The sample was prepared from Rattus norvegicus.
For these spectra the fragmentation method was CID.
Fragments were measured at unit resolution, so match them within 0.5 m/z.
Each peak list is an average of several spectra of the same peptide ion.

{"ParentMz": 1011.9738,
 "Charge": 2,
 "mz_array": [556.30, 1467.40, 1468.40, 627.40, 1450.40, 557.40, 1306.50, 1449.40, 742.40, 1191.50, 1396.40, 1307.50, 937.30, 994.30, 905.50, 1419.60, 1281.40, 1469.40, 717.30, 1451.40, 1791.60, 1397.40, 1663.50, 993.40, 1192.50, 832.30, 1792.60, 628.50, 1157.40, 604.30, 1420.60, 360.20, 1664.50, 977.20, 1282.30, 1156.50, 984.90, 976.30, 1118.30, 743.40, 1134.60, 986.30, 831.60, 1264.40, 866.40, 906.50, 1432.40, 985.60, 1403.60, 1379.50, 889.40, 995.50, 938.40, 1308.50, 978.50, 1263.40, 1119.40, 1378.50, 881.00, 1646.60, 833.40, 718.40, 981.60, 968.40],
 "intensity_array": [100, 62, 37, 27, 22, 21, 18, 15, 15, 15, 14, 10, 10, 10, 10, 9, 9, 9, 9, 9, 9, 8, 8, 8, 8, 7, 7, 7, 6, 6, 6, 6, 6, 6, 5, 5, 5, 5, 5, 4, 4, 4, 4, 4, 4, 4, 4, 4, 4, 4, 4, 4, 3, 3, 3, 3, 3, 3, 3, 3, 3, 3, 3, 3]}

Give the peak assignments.
360.20 is y3; 556.30 is y5; 627.40 is y6; 742.40 is y7; 905.50 is y8; 1134.60 is y10; 1191.50 is y11; 1306.50 is y12; 1419.60 is y13; 831.60 is y15 2+; 881.00 is y16 2+; 604.30 is b5; 717.30 is b6; 832.30 is b7; 889.40 is b8; 1118.30 is b10; 1281.40 is b11; 1396.40 is b12; 1467.40 is b13; 1663.50 is b15; 1791.60 is b16; 985.60 is b9-H2O; 986.30 is b9-NH3; 1263.40 is b11-H2O; 1264.40 is b11-NH3; 1378.50 is b12-H2O; 1379.50 is b12-NH3; 1449.40 is b13-H2O; 1450.40 is b13-NH3; 1646.60 is b15-NH3; 557.40 is y5 13C; 628.50 is y6 13C; 718.40 is b6 13C; 743.40 is y7 13C; 833.40 is b7 13C; 906.50 is y8 13C; 1119.40 is b10 13C; 1192.50 is y11 13C; 1282.30 is b11 13C; 1307.50 is y12 13C; 1397.40 is b12 13C; 1420.60 is y13 13C; 1451.40 is b13-NH3 13C; 1468.40 is b13 13C; 1664.50 is b15 13C; 1792.60 is b16 13C

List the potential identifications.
{"DFVEILDGNDYDAPVQGR": "almost certain"}